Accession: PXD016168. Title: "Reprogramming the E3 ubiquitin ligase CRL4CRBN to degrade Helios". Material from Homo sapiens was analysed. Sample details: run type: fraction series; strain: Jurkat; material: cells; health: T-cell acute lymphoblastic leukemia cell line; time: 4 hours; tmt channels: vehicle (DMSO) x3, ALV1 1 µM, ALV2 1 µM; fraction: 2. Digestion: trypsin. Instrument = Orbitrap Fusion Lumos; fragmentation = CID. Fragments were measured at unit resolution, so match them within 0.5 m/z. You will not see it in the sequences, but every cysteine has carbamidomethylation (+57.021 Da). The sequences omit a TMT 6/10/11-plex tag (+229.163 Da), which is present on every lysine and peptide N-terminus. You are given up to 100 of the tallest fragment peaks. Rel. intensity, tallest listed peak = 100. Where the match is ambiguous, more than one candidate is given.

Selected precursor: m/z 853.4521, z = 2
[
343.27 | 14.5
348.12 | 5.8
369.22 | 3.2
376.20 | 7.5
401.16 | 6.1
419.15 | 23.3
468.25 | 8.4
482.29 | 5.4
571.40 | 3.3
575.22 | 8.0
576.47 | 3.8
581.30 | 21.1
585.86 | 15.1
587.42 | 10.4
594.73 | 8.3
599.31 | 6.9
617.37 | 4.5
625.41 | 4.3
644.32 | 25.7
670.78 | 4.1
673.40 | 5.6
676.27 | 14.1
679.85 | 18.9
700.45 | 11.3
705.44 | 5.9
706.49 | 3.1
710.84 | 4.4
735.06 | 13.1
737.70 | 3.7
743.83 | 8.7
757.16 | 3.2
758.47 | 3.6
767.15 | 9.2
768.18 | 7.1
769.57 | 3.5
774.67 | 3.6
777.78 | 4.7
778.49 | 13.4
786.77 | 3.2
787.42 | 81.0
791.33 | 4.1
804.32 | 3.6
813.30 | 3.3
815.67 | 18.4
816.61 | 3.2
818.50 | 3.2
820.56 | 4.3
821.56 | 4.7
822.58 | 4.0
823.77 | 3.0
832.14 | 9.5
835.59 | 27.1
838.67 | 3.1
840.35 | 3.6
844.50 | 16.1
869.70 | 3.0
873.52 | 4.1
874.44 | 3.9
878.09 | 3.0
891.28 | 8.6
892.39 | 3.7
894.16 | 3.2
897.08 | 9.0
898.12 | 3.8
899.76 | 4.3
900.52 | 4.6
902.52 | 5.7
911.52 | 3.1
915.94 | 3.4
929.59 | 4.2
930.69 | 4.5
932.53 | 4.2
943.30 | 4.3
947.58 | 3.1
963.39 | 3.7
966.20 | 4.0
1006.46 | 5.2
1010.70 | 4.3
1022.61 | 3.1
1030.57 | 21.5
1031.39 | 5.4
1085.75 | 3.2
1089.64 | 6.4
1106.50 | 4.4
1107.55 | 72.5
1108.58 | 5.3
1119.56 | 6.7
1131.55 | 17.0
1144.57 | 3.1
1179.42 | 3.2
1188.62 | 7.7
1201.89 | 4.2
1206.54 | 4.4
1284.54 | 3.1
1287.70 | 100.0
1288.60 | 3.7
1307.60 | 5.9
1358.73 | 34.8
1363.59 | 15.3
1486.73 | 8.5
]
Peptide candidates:
1. LPFLDSQTGVAQSN	0.99
PTMs: only the fixed ones
Molecular formula: C72[13C]4H121N18[15N]O25
Calculated mass: 1704.8886 Da
Error: +0.6 ppm
Share of listed intensity explained: 46%
Backbone bonds with an ion: 11 of 13
Measured neutral mass: 1704.890 Da
Peptide ends: one end was not made by the enzyme
Residues whose order the peaks leave open: P2-F3, S13-N14
Identified fragments:
* 348.12 = y3 +QSN
* 419.15 = y4 +A
* 575.22 = y6 +GV
* 676.27 = y7 +T
* 804.32 = y8 +Q
* 891.28 = y9 +S
* 1006.46 = y10 +D
* 1119.56 = y11 +L
* 1363.59 = y13 +PF
* 343.27 = b1 +L
* 587.42 = b3 +PF
* 700.45 = b4 +L
* 902.52 = b6 +DS
* 1030.57 = b7 +Q
* 1131.55 = b8 +T
* 1188.62 = b9 +G
* 1287.70 = b10 +V
* 1358.73 = b11 +A
* 1486.73 = b12 +Q
* 401.16 = y4-H2O
* 787.42 = a5 or y8-NH3
* 844.50 = precursor-H2O²⁺
* 892.39 = y9 isotope
* 1031.39 = b7 isotope
* 1288.60 = b10 isotope